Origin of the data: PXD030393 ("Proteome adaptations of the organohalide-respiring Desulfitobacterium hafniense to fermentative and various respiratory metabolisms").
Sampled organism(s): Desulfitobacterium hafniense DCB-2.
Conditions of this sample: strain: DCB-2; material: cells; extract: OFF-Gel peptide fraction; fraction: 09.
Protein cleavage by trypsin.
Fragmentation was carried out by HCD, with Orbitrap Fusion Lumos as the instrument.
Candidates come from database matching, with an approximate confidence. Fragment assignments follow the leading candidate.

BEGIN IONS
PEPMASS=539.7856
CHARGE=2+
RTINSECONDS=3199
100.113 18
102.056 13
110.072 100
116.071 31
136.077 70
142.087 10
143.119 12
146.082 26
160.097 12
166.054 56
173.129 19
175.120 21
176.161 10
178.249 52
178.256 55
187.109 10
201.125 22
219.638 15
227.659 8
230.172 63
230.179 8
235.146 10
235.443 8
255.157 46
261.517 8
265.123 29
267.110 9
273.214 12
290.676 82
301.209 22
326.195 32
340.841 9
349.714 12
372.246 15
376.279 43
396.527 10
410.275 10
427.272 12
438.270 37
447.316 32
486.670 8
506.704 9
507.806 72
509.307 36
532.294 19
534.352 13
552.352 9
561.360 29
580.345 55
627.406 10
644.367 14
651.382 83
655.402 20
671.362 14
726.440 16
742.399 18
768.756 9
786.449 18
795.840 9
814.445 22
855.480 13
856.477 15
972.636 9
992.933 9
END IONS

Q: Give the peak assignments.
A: 166.054: y1 +M(ox) | 265.123: y2 +V | 301.209: b1 +(tmt)-A | 438.270: b2 +H | 509.307: b3 +A | 580.345: b4 +A | 290.676: b4^2+ | 651.382: b5 +A | 326.195: b5^2+ | 814.445: b6 +Y | 102.056: y1-64 | 201.125: y2-64 | 273.214: a1 | 410.275: a2 | 552.352: a4 | 786.449: a6 | 110.072: H immonium | 136.077: Y immonium | 230.172: cleaved tag

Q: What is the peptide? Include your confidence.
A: (tmt)-AHAAAYVM(ox) (secure)

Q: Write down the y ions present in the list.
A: y1 and y2.

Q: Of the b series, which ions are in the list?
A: b1, b2, b3, b4, b5 and b6.